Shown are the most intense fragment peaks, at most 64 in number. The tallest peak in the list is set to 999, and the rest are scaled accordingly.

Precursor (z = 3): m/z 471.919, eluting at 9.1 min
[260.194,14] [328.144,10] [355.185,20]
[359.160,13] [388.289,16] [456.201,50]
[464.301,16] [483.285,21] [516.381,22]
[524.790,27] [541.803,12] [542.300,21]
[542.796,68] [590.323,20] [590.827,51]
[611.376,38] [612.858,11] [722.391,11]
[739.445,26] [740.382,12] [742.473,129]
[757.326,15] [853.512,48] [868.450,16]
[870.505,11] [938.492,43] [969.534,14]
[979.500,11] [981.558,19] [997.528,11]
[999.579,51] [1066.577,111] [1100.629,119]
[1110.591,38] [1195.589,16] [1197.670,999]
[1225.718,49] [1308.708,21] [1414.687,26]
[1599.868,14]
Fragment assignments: 260.194 [y2], 388.289 [y3], 516.381 [y4], 742.473 [y6], 999.579 [y8], 1100.629 [y9], 1197.670 [y10], 853.512 [y7-17], 981.558 [y8-18], 541.803 [y9-18^2+], 542.300 [y9-17^2+], 590.827 [y10-17^2+], 1308.708 [y11-18], 328.144 [int EPT], 456.201 [int PTEQ], 483.285 [int PEKK], 611.376 [int PEKKK]
Candidates, best first:
- SEPTEQPEKKKI (prob. 99%)
Modifications: none | Elemental formula: C61H104N16O22 | Theoretical neutral mass: 1412.7511 Da | Backbone bonds with an ion: 7 of 11 | From protein: Atlastin-1 (Atl1, Q6PST4) | Position in protein: 547-558 | Species: Rattus norvegicus

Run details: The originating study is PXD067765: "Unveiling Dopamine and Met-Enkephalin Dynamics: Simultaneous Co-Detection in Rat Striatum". The sample is from Rattus norvegicus. Released neuropeptides captured on C18 microbeads placed on striatal slices, eluted and analysed by nanoLC-nanoESI-TIMS-MS/MS on a Bruker timsTOF Pro 2. Sample details: material: striatal slice releasate; extract: C18 microbead capture. A protease was not used on the sample before the peptides were measured. MS/MS acquired on timsTOF Pro 2.